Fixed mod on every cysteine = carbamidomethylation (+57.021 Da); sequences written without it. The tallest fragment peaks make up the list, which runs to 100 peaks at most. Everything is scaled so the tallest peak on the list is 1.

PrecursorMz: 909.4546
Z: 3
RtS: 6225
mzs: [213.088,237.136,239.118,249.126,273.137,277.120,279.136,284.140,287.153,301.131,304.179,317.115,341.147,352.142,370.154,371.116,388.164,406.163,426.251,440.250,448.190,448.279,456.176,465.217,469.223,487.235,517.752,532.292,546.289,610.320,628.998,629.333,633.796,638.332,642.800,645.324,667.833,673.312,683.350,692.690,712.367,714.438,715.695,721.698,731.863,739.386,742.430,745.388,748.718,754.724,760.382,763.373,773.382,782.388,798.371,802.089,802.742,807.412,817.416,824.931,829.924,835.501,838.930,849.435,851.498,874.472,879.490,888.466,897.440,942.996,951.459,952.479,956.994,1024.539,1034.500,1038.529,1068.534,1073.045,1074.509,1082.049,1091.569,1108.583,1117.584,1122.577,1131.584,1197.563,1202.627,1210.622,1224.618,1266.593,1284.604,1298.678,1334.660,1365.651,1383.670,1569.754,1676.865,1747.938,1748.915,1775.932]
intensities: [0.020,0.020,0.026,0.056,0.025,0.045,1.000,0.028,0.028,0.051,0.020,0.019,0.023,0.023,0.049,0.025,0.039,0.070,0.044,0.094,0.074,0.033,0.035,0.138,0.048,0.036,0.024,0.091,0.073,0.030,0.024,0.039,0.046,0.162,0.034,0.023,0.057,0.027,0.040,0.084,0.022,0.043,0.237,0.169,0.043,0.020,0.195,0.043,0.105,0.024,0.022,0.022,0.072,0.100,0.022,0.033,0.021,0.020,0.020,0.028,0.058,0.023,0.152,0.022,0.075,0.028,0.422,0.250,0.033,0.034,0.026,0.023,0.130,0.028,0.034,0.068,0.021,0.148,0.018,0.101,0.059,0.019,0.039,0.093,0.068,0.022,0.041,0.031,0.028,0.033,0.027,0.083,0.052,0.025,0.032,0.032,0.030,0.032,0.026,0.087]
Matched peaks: 213.088 internal-PD | 237.136 internal-VH | 273.137 internal-HY-28 | 279.136 y2 | 284.140 internal-WP | 287.153 b2-17 | 301.131 internal-HY | 304.179 b2 | 341.147 internal-PDQ | 370.154 internal-HYS-18 | 388.164 internal-HYS | 440.250 b7^2 | 456.176 internal-PDQD | 465.217 y3 | 487.235 internal-VHYS | 532.292 b4 | 546.289 b9^2 | 610.320 b10^2 | 667.833 b11^2 | 714.438 a6 | 731.863 b12^2 | 742.430 b6 | 773.382 b13-18^2 | 782.388 b13^2 | 829.924 b14-18^2 | 838.930 b14^2 | 851.498 a7 | 879.490 b7 | 888.466 b15^2 | 956.994 b16^2 | 1038.529 b17^2 | 1073.045 b18-18^2 | 1082.049 b18^2 | 1091.569 b9 | 1122.577 b19-18^2 | 1131.584 b19^2 | 1224.618 b20^2 | 1334.660 b11 | 1676.865 b14 | 1747.938 a15 | 1775.932 b15
Best hit: FRVEPLHPDQDQTLVHYSVWPY (0.99)
Explained intensity: 63%
Bonds covered: 16 of 21
Cleavage: one end was not made by the enzyme
Stretches of unproven order: F1-R2, V3-E4, P5-L6, P8-D9, P21-Y22

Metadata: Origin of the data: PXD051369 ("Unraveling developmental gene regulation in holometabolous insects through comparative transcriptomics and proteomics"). The biological source of the sample is Bombyx mori. The sample: material: whole animal; time: egg, freshly laid (white); stage: egg. Proteins were cut into peptides with trypsin. Recorded with HCD fragmentation (instrument: Orbitrap Exploris 480).